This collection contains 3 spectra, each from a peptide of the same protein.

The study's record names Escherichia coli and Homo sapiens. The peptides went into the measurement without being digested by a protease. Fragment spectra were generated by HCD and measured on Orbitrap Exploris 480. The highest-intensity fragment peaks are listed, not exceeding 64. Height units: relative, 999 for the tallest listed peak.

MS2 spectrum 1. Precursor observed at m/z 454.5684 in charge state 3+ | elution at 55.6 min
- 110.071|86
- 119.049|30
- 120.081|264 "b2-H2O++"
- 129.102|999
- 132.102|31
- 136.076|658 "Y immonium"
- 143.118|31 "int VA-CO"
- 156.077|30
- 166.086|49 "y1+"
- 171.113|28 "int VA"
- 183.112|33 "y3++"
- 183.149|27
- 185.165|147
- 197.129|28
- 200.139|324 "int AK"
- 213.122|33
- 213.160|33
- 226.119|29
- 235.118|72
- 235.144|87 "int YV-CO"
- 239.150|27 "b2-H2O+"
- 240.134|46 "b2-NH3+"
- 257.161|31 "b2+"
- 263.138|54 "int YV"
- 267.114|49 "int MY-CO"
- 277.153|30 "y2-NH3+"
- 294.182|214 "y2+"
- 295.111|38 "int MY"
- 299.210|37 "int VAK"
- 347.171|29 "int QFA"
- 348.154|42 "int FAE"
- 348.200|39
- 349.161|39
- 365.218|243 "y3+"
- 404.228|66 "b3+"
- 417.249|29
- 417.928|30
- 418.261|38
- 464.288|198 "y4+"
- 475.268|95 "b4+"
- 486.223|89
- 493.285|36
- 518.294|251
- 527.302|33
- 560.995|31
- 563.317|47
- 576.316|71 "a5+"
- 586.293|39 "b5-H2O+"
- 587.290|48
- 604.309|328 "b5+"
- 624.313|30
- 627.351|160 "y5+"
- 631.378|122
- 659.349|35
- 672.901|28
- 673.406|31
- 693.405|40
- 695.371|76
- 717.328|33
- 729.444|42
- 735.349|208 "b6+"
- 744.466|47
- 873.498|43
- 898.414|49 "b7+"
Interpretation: KQFAEMYVAKF
Match confidence: confident

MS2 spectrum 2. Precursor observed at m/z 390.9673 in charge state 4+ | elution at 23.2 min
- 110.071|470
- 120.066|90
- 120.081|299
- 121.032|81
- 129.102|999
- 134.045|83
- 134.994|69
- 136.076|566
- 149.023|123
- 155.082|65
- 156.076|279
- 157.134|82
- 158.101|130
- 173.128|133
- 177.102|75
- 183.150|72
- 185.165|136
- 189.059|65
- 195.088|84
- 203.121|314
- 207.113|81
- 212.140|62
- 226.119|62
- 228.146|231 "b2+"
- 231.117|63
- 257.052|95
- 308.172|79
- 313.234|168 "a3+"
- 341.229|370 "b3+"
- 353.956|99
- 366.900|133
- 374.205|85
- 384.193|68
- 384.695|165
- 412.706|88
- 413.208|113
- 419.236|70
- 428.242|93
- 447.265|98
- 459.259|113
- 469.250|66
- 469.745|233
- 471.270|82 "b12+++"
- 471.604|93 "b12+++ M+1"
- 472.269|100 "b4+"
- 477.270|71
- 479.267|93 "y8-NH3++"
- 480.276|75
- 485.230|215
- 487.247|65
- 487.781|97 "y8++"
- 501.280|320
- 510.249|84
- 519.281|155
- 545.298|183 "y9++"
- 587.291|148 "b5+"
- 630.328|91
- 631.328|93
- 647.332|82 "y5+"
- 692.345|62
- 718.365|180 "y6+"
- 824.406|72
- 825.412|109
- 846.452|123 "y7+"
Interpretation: RAIMDKKANIRNM
Match confidence: confident

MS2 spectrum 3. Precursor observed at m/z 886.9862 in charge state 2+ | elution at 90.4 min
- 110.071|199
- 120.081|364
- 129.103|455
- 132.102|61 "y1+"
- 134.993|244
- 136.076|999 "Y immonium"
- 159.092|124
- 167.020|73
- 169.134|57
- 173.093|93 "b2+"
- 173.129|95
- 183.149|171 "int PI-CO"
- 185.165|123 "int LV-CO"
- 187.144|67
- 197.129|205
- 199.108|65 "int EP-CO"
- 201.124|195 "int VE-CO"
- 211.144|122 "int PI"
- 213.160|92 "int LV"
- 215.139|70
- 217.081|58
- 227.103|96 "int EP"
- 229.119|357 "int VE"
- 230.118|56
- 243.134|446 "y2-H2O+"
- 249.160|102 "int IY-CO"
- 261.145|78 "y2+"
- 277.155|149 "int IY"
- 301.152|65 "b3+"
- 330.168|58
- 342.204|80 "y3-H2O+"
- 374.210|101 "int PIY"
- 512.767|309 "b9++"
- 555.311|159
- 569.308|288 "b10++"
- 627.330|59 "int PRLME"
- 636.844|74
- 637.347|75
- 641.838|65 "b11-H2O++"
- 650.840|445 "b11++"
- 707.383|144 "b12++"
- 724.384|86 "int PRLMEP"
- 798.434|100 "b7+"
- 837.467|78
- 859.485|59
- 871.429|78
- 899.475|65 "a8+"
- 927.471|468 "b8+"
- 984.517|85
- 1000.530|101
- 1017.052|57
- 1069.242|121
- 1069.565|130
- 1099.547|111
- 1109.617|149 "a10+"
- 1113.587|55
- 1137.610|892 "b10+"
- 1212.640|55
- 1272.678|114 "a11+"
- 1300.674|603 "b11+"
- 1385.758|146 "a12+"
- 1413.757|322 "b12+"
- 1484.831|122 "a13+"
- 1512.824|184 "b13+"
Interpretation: TAQPRLMEPIYLVEI
Match confidence: confident

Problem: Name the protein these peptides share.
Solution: Elongation factor 2 (EEF2, P13639, Homo sapiens).

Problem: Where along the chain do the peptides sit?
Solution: RAIMDKKANIRNM (10-22), KQFAEMYVAKF (226-236), TAQPRLMEPIYLVEI (735-749).

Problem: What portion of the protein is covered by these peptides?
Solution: Covered residues: 39/858 (5%).